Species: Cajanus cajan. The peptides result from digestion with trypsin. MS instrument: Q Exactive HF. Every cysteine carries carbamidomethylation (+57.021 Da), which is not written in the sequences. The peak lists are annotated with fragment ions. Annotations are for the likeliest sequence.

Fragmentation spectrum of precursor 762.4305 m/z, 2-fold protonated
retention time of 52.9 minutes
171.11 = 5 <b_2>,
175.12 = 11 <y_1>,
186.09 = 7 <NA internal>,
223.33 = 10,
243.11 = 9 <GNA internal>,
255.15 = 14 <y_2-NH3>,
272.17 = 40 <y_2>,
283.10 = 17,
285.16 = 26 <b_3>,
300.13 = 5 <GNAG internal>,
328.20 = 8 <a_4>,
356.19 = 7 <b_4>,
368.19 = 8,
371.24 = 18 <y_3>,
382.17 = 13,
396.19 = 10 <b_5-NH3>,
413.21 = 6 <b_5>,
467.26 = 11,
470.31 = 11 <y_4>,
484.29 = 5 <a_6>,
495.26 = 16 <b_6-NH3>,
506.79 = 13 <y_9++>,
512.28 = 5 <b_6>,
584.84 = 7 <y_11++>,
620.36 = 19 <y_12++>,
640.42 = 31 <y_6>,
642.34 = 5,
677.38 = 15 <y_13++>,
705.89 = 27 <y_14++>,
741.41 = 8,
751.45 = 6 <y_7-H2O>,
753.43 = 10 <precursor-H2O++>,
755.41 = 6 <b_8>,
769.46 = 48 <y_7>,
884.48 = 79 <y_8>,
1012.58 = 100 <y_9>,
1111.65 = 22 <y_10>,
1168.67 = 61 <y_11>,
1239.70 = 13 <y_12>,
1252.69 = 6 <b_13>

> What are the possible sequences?
LGNAGVKDEGLVVPR 0.99

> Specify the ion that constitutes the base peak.
The ion at m/z 1012.58 is y_9, corresponding to the last 9 residues (KDEGLVVPR), charge 1+.

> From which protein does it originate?
Desiccation-related protein PCC13-62 (KK1_017065, A0A151T668), residues 224 to 238.